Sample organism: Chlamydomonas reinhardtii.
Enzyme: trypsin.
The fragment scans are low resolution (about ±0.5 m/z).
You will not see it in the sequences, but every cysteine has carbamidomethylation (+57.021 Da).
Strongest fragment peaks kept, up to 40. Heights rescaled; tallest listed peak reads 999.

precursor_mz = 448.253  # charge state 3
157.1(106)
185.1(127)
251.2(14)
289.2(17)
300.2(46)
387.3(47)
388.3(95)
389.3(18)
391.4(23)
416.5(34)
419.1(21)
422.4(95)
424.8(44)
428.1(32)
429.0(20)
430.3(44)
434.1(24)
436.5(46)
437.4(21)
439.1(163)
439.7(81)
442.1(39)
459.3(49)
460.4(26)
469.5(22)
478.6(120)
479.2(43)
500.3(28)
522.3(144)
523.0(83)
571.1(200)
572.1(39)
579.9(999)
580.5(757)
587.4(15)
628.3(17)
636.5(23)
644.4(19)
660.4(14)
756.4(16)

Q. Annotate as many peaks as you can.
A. 579.9 -> y10²⁺, 522.3 -> y9²⁺, 185.1 -> b2, 478.6 -> b9²⁺ or y8²⁺, 157.1 -> a2 or y1-H2O, 422.4 -> y7²⁺, 388.3 -> y3, 459.3 -> y4, 387.3 -> b4, 300.2 -> b3, 500.3 -> b5, 636.5 -> y11²⁺, 389.3 -> y3 M+1, 628.3 -> b6, 289.2 -> y2, 756.4 -> b7, 587.4 -> y5

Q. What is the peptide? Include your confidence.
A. ALDSLKQQAVNR
Certainty: 0.99

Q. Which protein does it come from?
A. Glutamyl-tRNA reductase (HemA, Q9FPR7), residues 62 to 73.

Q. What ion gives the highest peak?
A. The ion observed at m/z 579.9 is y10²⁺. It represents the last 10 residues (DSLKQQAVNR), charge 2+.